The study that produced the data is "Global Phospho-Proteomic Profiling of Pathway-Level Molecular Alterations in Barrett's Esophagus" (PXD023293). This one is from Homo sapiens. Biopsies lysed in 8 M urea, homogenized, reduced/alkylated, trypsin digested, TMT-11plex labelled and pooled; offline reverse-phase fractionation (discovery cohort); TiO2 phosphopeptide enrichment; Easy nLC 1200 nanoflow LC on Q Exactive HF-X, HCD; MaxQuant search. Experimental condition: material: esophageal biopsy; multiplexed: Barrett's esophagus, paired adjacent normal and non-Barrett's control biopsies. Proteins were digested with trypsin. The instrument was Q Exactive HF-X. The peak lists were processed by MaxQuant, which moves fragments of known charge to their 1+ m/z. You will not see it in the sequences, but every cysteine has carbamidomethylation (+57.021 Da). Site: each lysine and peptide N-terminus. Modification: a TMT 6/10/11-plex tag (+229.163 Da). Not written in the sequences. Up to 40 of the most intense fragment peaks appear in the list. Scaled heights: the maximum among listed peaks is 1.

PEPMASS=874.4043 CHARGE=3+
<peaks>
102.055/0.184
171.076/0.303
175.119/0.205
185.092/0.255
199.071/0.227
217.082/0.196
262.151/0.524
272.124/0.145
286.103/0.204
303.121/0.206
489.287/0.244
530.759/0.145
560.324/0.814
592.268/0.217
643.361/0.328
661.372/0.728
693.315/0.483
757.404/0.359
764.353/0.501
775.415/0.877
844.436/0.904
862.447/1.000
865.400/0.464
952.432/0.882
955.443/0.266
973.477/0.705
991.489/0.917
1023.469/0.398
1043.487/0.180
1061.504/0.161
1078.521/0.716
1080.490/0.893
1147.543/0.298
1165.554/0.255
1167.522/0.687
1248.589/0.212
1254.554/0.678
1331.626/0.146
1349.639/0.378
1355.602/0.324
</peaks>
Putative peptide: ASTATNSESSTTSSGASTATNSESR
Certainty: high
Chemical formula: C97[13C]4H170N31[15N]O49
Calculated mass: 2620.1899 Da
Precursor mass error: +0.4 ppm
Bonds covered: 20 of 24
Taxon: Homo sapiens
Stretches of unproven order: A1-T3, N21-E23
Peak identities: imm E at 102.055, y1 at 175.119, internal SE-H2O at 199.071, internal SE at 217.082, y2 at 262.151, b3 at 489.287, b4 at 560.324, y5 at 592.268, b5-H2O at 643.361, b5 at 661.372, y6 at 693.315, b6-H2O at 757.404, y7 at 764.353, b6 at 775.415, b7-H2O at 844.436, b7 at 862.447, y8 at 865.400, y9 at 952.432, b8-H2O at 973.477, b8 at 991.489, y10 at 1023.469, b9 at 1078.521, y11 at 1080.490, b10-H2O at 1147.543, b10 at 1165.554, y12 at 1167.522, b11-H2O at 1248.589, y13 at 1254.554, b12-H2O at 1349.639, y14 at 1355.602